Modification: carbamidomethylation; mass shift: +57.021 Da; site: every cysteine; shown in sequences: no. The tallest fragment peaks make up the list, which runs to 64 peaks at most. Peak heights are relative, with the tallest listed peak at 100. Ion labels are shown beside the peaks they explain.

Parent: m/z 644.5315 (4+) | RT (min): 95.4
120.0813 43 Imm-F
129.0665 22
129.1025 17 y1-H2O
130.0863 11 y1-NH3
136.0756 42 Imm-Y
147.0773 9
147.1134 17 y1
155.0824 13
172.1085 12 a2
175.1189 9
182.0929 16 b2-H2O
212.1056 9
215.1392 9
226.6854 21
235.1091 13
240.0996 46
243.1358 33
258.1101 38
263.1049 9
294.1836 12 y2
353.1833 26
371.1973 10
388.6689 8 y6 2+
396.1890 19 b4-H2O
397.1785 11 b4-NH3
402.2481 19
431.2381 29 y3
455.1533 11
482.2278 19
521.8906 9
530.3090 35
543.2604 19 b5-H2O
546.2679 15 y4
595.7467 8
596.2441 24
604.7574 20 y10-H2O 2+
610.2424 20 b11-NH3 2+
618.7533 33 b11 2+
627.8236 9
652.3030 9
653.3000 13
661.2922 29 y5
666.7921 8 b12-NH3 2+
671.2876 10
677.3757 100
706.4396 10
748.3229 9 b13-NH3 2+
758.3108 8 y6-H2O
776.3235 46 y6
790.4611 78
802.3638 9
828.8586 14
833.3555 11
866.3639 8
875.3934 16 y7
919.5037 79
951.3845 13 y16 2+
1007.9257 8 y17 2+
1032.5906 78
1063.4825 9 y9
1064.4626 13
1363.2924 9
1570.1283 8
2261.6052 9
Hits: {"QAVDFLSNEGHIYSTVDDDHFK with a calcium ion in place of two protons (+37.947 Da); the site is not settled": "fairly confident, 90%"}
Protein: Replication protein A 32 kDa subunit (RPA2, P15927)
Species: Homo sapiens

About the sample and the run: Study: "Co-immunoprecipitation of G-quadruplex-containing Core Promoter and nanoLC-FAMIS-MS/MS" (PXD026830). Sample: Homo sapiens. Experimental condition: strain: HEK293T; material: nuclear extract; extract: pull-down with biotinylated G4-containing core promoter DNA; treatment: vehicle (DMSO). Digestion protease: trypsin. Run on Orbitrap Exploris 480, fragmented with HCD.